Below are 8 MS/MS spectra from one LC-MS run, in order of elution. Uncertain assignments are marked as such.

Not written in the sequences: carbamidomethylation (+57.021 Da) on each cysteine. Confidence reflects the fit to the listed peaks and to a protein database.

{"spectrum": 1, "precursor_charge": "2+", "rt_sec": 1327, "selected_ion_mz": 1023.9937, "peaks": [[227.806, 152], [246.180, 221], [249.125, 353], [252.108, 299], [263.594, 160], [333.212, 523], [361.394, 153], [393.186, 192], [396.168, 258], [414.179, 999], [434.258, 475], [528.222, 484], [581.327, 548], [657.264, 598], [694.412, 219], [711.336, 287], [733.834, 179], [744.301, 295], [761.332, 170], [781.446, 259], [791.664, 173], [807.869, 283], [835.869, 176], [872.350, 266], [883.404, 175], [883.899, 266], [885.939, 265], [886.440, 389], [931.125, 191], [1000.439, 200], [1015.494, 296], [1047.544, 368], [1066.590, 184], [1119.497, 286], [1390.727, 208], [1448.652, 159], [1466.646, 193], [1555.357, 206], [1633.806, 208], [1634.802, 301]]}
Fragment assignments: 246.180 = y2+ +VK, 333.212 = y3+ +S, 434.258 = y4+ +T, 581.327 = y5+ +F, 694.412 = y6+ +I, 781.446 = y7+ +S, 1047.544 = y9+ +HE, 1390.727 = y12+ +SQK, 1633.806 = y14+ +NE, 414.179 = b3+ +M(ox)LH(ox), 528.222 = b4+ +N, 657.264 = b5+ +E, 744.301 = b6+ +S, 872.350 = b7+ +Q, 1000.439 = b8+ +K, 733.834 = b12++, 396.168 = b3-H2O+, 1119.497 = b9-H2O+, 1448.652 = b12-H2O+, 249.125 = internal-FT, 1634.802 = y14+ isotope
Likeliest peptide: M(ox)LH(ox)NESQKHESIFTSVK (toss-up)

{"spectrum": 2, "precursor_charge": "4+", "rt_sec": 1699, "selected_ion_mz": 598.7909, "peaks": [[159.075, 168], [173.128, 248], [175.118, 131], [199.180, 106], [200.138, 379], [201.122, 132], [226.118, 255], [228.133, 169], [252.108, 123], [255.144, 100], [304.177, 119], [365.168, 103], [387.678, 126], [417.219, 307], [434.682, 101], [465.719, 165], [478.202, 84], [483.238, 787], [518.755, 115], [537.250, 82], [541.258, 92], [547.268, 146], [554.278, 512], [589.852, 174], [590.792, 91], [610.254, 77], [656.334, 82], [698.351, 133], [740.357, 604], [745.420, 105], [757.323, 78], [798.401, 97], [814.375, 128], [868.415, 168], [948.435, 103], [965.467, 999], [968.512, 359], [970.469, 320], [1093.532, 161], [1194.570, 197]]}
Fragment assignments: 175.118 = y1+ +R, 417.219 = y3+ +NQ, 554.278 = y4+ +H, 740.357 = y5+ +W, 868.415 = y6+ +Q, 965.467 = y7+ +P, 483.238 = y7++, 518.755 = y8++ +A, 1093.532 = y9+ +G, 547.268 = y9++, 1194.570 = y10+ +T, 610.254 = b5+, 757.323 = b6+ +F, 537.250 = y4-NH3+, 948.435 = y7-NH3+, 478.202 = b4-H2O+, 434.682 = b7-NH3++, 541.258 = b9-H2O++, 590.792 = b10-H2O++, 159.075 = internal-TG, 173.128 = internal-TV-CO, 201.122 = internal-TV, 226.118 = internal-PQ, 252.108 = internal-HN
Likeliest peptide: N(deam)DKHNFQLTVTGAPQWHNQR (toss-up) or NDKHN(deam)FQLTVTGAPQWHNQR (long shot)
Positional isomers that this scan does not fully resolve.

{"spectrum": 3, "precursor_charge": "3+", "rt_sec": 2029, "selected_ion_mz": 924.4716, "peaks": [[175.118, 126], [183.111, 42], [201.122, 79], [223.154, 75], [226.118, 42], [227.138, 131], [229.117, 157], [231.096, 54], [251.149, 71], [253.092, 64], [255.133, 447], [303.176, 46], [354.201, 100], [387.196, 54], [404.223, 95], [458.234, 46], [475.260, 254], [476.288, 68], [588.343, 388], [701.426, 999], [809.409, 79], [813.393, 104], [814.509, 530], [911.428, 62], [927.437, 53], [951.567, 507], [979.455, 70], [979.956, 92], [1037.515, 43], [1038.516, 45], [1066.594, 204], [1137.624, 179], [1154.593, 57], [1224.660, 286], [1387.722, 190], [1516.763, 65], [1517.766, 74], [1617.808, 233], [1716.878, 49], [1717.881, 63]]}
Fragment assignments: 175.118 = y1+ +R, 303.176 = y3+ +GA, 404.223 = y4+ +T, 475.260 = y5+ +A, 588.343 = y6+ +I, 701.426 = y7+ +I, 814.509 = y8+ +I, 951.567 = y9+ +H, 476.288 = y9++, 1066.594 = y10+ +D, 1137.624 = y11+ +A, 1224.660 = y12+ +S, 1387.722 = y13+ +Y, 1516.763 = y14+ +E, 1617.808 = y15+ +T, 809.409 = y15++, 1716.878 = y16+ +V, 255.133 = b2+ +(+26)-LD, 354.201 = b3+ +V, 813.393 = b7+, 927.437 = b8+ +N, 1154.593 = b10+ +KV, 979.455 = b17++, 387.196 = y4-NH3+, 458.234 = y5-NH3+, 227.138 = a2+, 183.111 = internal-VT-H2O, 201.122 = internal-VT, 223.154 = internal-HI-CO, 231.096 = internal-TE, 251.149 = internal-HI, 253.092 = internal-DH, 979.956 = b17++ isotope, 1517.766 = y14+ isotope, 1717.881 = y16+ isotope
Likeliest peptide: (+26)-LDVTDKDNKVTEYSADHIIIATGAR (very likely)

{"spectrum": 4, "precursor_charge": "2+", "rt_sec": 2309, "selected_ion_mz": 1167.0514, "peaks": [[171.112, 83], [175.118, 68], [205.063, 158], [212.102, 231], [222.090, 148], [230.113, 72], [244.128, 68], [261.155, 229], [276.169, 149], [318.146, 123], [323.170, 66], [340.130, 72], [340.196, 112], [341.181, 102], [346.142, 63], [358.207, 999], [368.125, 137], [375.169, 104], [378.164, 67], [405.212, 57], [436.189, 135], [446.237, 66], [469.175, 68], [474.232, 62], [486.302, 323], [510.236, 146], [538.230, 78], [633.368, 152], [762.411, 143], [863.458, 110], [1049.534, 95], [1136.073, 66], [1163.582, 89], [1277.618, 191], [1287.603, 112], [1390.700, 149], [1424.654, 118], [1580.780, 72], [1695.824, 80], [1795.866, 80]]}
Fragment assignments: 261.155 = y2+ +NK, 358.207 = y3+ +P, 486.302 = y4+ +K, 633.368 = y5+ +F, 762.411 = y6+ +E, 863.458 = y7+ +T, 1049.534 = y8+ +W, 1163.582 = y9+ +N, 1277.618 = y10+ +N, 1390.700 = y11+ +L, 1580.780 = y12+ +W(kyn), 1795.866 = y14+ +TN, 171.112 = b2+ +GI, 318.146 = b3+ +M(ox), 375.169 = b4+ +G, 538.230 = b5+ +Y, 244.128 = y2-NH3+, 340.196 = y3-H2O+, 341.181 = y3-NH3+, 474.232 = b5-CH4SO+, 510.236 = a5+, 205.063 = internal-M(ox)G, 212.102 = internal-PN, 276.169 = internal-FK, 368.125 = internal-M(ox)GY, 378.164 = internal-TEF, 405.212 = internal-EFK, 469.175 = internal-M(ox)GYT
Likeliest peptide: GIM(ox)GYTNW(kyn)LNNWTEFKPNK (very likely)

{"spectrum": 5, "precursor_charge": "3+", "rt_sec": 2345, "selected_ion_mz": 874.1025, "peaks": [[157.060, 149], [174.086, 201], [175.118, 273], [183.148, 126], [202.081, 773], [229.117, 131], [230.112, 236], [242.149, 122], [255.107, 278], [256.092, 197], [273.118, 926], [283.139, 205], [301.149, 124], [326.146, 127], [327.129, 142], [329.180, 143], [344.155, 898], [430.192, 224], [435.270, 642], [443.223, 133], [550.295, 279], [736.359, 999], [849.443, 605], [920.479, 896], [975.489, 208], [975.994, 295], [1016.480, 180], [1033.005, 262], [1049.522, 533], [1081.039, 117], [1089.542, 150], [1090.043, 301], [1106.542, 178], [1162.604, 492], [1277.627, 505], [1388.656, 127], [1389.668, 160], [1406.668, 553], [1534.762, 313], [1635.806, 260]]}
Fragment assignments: 175.118 = y1+ +R, 435.270 = y3+ +IF, 550.295 = y4+ +D, 736.359 = y6+ +GE, 849.443 = y7+ +L, 920.479 = y8+ +A, 1049.522 = y9+ +E, 1162.604 = y10+ +L, 1277.627 = y11+ +D, 1406.668 = y12+ +E, 1534.762 = y13+ +K, 1635.806 = y14+ +T, 975.489 = y17++ +GKE, 1033.005 = y18++ +N(deam), 1089.542 = y19++ +L, 202.081 = b2+ +NS, 273.118 = b3+ +A, 344.155 = b4+ +A, 443.223 = b5+ +V, 1388.656 = y12-H2O+, 1081.039 = y19-NH3++, 255.107 = b3-H2O+, 256.092 = b3-NH3+, 326.146 = b4-H2O+, 327.129 = b4-NH3+, 174.086 = a2+, 229.117 = internal-LN(deam), 230.112 = internal-SAA, 242.149 = internal-AAV, 301.149 = internal-N(deam)GK, 329.180 = internal-SAAV, 430.192 = internal-N(deam)GKE, 975.994 = y17++ isotope, 1090.043 = y19++ isotope, 1389.668 = y12-H2O+ isotope
Likeliest peptide: NSAAVLN(deam)GKETKEDLEALGEDIFR (very likely)

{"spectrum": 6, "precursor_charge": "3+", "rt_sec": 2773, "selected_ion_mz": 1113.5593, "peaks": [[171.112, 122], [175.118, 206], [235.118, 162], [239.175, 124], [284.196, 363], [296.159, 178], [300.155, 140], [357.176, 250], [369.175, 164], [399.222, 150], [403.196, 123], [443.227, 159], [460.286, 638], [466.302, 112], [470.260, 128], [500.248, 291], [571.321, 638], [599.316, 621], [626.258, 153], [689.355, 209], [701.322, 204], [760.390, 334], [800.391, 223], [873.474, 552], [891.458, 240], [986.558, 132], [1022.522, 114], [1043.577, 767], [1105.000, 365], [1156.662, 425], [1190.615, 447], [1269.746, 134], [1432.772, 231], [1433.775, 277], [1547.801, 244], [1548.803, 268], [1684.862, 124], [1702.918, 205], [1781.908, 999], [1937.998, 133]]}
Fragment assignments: 175.118 = y1+ +R, 460.286 = y4+ +TAI, 689.355 = y7+ +GGD, 760.390 = y8+ +A, 873.474 = y9+ +I, 986.558 = y10+ +I, 1043.577 = y11+ +G, 1156.662 = y12+ +I, 1269.746 = y13+ +I, 1432.772 = y14+ +M(diox), 1547.801 = y15+ +D, 1684.862 = y16+ +H, 1781.908 = y17+ +P, 891.458 = y17++, 1937.998 = y19+ +GV, 1190.615 = y23++, 171.112 = b2+ +IG, 284.196 = b3+ +I, 235.118 = internal-PH, 296.159 = internal-PPT, 300.155 = internal-LDA, 399.222 = internal-GILD, 403.196 = internal-PTFG, 443.227 = internal-PPTF, 500.248 = internal-PPTFG, 599.316 = internal-PPTFGV, 626.258 = internal-PHDM(diox)I, 1433.775 = y14+ isotope, 1548.803 = y15+ isotope
Likeliest peptide: IGILDASECPPTFGVPHDM(diox)IIGIIAGGDTAIR (very likely)

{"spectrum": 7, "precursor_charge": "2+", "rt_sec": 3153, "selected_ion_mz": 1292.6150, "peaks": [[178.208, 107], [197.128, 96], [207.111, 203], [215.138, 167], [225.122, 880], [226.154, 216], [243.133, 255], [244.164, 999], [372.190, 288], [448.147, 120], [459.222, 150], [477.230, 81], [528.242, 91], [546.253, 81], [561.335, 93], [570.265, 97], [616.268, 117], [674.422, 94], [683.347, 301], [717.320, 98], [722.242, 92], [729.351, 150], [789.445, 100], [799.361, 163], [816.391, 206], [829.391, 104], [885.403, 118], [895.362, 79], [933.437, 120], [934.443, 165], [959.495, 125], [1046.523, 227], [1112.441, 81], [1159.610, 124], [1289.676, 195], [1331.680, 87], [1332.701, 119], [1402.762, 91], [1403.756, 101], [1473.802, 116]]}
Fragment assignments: 244.164 = y2+ +PK, 561.335 = y5+ +GFI, 674.422 = y6+ +L, 789.445 = y7+ +D, 1289.676 = y11+, 1402.762 = y12+ +L, 1473.802 = y13+ +A, 243.133 = b2+ +(ac)-IS, 477.230 = b4+ +FS, 895.362 = b8+, 226.154 = y2-H2O+, 225.122 = b2-H2O+, 372.190 = b3-H2O+, 459.222 = b4-H2O+, 546.253 = b5-H2O+, 215.138 = a2+, 1403.756 = y12+ isotope
Likeliest peptide: (ac)-ISFSSSDEDTALSYLHDLGFIPK (toss-up)

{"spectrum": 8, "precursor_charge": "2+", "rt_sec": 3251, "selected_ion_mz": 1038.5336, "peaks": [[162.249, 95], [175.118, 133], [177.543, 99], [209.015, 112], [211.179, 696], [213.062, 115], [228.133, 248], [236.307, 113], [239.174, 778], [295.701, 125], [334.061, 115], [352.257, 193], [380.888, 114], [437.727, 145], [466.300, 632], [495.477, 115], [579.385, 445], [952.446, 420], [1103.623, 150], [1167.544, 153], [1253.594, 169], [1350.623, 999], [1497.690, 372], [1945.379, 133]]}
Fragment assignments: 175.118 = y1+ +R, 952.446 = y9+, 1350.623 = y13+, 1497.690 = y14+ +F, 239.174 = b2+ +(+26)-LV, 352.257 = b3+ +L, 466.300 = b4+ +N, 579.385 = b5+ +I, 211.179 = a2+, 228.133 = internal-LN
Likeliest peptide: (+26)-LVLNIFPSVDTGTCATSVR (toss-up)

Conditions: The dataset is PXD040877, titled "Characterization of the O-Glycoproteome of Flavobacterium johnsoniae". The biological source of the sample is Flavobacterium johnsoniae UW101. Conditions of this sample: strain: UW101; material: soluble fraction; extract: SDS-PAGE gel bands, trypsin digest. Protease for the digest: trypsin. The measurements were made on Orbitrap Fusion Lumos.